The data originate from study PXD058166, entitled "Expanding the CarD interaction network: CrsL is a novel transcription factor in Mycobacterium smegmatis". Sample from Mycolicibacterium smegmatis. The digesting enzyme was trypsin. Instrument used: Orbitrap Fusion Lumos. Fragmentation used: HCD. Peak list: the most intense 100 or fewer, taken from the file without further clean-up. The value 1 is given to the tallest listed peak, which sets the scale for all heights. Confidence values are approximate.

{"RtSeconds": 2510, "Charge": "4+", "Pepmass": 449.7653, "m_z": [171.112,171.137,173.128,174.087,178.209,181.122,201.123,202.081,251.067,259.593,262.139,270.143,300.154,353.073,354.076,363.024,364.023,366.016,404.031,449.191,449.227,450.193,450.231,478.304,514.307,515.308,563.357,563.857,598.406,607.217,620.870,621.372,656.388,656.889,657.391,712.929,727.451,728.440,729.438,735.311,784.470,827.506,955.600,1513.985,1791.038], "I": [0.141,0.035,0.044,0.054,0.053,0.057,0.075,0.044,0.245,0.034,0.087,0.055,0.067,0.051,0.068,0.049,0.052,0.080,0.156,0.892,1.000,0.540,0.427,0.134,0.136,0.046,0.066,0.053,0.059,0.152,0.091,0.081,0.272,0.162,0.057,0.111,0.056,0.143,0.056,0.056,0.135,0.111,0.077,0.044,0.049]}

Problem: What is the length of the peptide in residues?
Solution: 18 residues long.

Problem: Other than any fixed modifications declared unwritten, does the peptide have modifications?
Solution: No, none to report.

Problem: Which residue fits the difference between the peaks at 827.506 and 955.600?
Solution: A gap of 128.094 fits lysine (K), residue mass 128.095.

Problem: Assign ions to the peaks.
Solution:
- 171.112: b(2)
- 173.128: int(SL-CO)
- 174.087: int(NS-CO)
- 201.123: int(SL)
- 202.081: int(NS)
- 300.154: int(LAD)
- 478.304: y(9)++
- 514.307: y(5)
- 515.308: y(5) iso1
- 563.357: y(11)++
- 563.857: y(11)++ iso1
- 620.870: y(12)++
- 621.372: y(12)++ iso1
- 656.388: y(13)++
- 656.889: y(13)++ iso1
- 657.391: y(13)++ iso2
- 712.929: y(14)++
- 728.440: y(7)
- 729.438: y(7) iso1
- 827.506: y(8)
- 955.600: y(9)

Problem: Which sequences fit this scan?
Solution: GLNSLADAVKVTLGPKGR
Confidence in the match: secure

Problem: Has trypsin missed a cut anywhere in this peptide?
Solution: Total missed: 2 (after K10 and K16).

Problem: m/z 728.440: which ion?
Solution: The identity of the m/z 728.440 peak is y(7): the last 7 residues (TLGPKGR), charge 1+.

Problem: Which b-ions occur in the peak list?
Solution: b2.

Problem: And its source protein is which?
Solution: Chaperonin GroEL 2 (groEL2, A0QQU5), residues 18 to 35.